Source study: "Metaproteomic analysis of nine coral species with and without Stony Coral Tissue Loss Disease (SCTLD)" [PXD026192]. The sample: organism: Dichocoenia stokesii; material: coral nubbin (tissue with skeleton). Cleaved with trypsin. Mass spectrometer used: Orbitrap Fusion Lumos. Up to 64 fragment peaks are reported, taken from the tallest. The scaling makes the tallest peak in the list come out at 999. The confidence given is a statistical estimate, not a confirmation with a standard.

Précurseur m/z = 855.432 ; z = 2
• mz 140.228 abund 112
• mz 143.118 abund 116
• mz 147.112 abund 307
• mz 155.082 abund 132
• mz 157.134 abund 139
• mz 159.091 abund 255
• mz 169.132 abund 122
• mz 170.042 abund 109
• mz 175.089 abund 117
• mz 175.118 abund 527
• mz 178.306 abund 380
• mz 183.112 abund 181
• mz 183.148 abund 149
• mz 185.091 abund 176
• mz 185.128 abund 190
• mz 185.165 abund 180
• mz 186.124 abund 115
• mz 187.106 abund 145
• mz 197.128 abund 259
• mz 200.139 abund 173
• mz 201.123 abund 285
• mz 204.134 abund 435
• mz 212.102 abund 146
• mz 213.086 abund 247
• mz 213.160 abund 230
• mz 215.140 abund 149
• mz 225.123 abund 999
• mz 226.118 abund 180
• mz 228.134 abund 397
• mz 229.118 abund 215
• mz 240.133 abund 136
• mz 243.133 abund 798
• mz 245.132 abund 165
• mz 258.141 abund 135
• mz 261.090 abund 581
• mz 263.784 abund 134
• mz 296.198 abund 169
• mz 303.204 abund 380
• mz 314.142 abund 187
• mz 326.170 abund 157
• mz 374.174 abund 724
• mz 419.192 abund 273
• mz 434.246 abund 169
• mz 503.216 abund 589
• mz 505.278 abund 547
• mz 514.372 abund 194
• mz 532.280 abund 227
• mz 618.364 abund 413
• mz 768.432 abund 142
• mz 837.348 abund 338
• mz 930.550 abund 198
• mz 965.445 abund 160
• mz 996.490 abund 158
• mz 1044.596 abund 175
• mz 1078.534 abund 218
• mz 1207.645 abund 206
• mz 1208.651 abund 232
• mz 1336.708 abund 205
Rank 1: [Acetyl]-SIMEYNGAAIIAMVGK [confident]
Elemental formula: C75H124N18O23S2; Cleavages seen: 12 of 15; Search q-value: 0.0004; Neutral mass: 1708.849 Da; Residues whose order the peaks leave open: S1-I2, A8-I10
Peak labels: 225.123 -> b2-H2O, 243.133 -> b2, 374.174 -> b3, 503.216 -> b4, 261.090 -> int(ME), 505.278 -> y5, 204.134 -> y2, 618.364 -> y6, 303.204 -> y3, 837.348 -> b7, 147.112 -> y1, 1208.651 -> y12 13C, 1207.645 -> y12, 1336.708 -> y13, 930.550 -> y10, 185.128 -> int(AI), 1044.596 -> y11, 434.246 -> y4, 245.132 -> int(IM), 215.140 -> a2, 187.106 -> y2-NH3, 157.134 -> int(AI-CO), 186.124 -> y2-H2O